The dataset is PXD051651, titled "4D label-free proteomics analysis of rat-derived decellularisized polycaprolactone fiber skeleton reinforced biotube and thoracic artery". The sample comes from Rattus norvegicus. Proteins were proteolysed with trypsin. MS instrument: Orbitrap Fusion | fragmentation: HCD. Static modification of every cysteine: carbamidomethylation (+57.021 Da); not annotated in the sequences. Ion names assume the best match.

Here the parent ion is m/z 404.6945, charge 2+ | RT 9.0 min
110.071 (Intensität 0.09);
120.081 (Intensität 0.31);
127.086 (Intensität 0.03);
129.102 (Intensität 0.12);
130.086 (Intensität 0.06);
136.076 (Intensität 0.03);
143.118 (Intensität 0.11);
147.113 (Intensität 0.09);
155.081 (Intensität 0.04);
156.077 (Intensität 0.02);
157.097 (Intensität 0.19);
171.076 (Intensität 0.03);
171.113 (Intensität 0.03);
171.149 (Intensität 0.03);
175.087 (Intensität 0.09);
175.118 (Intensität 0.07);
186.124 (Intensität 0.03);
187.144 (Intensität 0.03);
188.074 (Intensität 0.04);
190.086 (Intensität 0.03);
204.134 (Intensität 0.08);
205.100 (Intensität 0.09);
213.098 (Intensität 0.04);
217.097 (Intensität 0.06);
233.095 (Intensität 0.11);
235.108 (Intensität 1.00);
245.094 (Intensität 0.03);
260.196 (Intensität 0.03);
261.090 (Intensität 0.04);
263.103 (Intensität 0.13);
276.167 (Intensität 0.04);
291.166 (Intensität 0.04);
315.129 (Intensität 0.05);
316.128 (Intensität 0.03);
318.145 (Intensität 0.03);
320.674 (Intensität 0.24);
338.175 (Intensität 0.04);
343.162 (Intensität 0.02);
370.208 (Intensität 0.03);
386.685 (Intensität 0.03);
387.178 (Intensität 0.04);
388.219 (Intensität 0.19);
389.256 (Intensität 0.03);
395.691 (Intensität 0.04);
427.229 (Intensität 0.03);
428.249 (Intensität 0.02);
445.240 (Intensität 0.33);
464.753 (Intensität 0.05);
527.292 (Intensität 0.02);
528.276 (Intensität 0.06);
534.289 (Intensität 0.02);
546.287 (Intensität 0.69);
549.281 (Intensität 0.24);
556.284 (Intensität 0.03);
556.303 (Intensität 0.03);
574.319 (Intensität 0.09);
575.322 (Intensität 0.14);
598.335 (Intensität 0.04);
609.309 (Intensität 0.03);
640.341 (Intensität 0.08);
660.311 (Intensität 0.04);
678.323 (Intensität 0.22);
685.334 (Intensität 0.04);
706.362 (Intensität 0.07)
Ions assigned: 147.11 is y1 +K, 204.13 is y2 +G, 291.17 is y3 +S, 388.22 is y4 +P, 445.24 is y5 +G, 546.29 is y6 +T, 263.10 is b2 +DF, 129.10 is y1-H2O, 130.09 is y1-NH3, 186.12 is y2-H2O, 370.21 is y4-H2O, 427.23 is y5-H2O, 528.28 is y6-H2O, 338.18 is y7-H2O²⁺, 245.09 is b2-H2O, 235.11 is a2, 395.69 is p-H2O²⁺, 127.09 is internal GP-CO, 155.08 is internal GP, 343.16 is internal TGPS, 120.08 is imm. F
Candidate: DFTGPSGK
Estimated probability: 99%
Theoretical neutral mass: 807.3763 Da; Backbone bonds with an ion: 6 of 7; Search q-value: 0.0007; From protein: Elastin microfibril interfacer 1 (Emilin1, A0A8I6AGS7); Neutral mass: 807.374 Da